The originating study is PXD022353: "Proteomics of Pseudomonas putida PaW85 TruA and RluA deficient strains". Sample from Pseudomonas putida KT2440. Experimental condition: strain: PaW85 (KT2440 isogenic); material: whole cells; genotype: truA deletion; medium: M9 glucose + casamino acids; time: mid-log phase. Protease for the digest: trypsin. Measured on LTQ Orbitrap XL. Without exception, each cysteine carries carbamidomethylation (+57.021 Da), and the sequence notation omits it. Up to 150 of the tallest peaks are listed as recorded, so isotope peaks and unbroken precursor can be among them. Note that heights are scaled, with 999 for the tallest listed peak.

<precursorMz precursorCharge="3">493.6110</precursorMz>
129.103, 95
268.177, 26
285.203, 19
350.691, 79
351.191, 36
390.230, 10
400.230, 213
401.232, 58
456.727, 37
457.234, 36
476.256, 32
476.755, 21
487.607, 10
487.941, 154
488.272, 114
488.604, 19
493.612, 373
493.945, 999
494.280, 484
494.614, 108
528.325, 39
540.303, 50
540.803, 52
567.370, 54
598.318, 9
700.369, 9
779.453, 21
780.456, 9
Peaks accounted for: 400.23 y4, 528.33 y5, 700.37 y7, 350.69 y7^2, 456.73 y9^2, 285.20 b2, 567.37 b5, 779.45 b7, 390.23 b7^2, 476.26 b9^2, 540.30 b10^2, 268.18 b2-NH3, 487.61 prec-H2O^3, 487.94 prec-NH3^3, 493.61 prec^3, 351.19 y7^2 M+1, 401.23 y4 M+1, 476.76 b9^2 M+1, 488.27 prec-NH3^3 M+1, 488.60 prec-NH3^3 M+2, 540.80 b10^2 M+1, 780.46 b7 M+1
Possible identities: {"KRPGKPDGDKPAGR": "very likely"}
Modifications: none
Molecular formula: C62H107N23O19
Calculated monoisotopic mass: 1477.8114 Da
Matched intensity: 45%
Backbone bonds with an ion: 5 of 13
Protein: Pseudouridine synthase (rluB, A0A140FWP7)
Position in protein: 335-348
Taxon: Pseudomonas putida
Observed mass: 1477.811 Da
Stretches of unproven order: K1-R2, P3-K5, P6-D7, G8-D9, P11-R14